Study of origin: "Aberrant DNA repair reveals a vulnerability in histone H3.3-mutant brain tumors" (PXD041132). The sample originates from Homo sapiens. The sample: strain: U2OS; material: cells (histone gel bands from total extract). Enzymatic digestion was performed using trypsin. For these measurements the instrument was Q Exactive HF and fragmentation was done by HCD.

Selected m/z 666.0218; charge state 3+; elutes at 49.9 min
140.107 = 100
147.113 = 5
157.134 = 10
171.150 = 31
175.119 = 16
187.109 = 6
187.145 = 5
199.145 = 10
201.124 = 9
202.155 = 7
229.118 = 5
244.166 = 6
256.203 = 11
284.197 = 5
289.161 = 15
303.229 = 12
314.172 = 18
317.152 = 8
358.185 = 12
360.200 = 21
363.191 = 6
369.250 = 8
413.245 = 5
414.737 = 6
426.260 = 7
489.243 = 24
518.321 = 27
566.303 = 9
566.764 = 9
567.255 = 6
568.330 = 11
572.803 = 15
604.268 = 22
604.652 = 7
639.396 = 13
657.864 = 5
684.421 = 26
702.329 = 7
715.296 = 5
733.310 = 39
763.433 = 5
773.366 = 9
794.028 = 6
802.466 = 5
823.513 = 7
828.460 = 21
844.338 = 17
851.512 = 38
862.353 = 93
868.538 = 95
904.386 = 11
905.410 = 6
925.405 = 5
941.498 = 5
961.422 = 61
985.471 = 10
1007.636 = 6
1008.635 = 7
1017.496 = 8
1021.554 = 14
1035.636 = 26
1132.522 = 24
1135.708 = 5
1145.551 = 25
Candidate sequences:
- NSRPLVK[+56.0262]K[+56.0262]VEEDEAGGR (90%)
Modifications: propionylation on K7 and propionylation on K8
Molecular formula: C84H142N26O30
Calculated monoisotopic mass: 1995.0385 Da
Explained intensity: 49%
Bond coverage: 12 of 16
Source protein: Ubiquitin recognition factor in ER-associated degradation protein 1 (UFD1, Q92890)
Location: 273-289
Organism: Homo sapiens
Assignments:
y8: 862.353
y9: 961.422
y7: 733.310
b7: 851.512
b8(2+): 518.321
b8: 1035.636
y10: 1145.551
y5: 489.243
y6: 604.268
y4: 360.200
y8-H2O: 844.338
y1: 175.119
y3: 289.161
b3: 358.185
b5: 568.330
VK[+56.0262]-CO internal: 256.203
VE-CO internal: 201.124
K[+56.0262]K[+56.0262] internal: 369.250
b7(2+): 426.260
a7: 823.513
a8 iso1: 1008.635
a8: 1007.636
VE internal: 229.118
VK[+56.0262] internal: 284.197
y7-H2O: 715.296
y16(2+): 941.498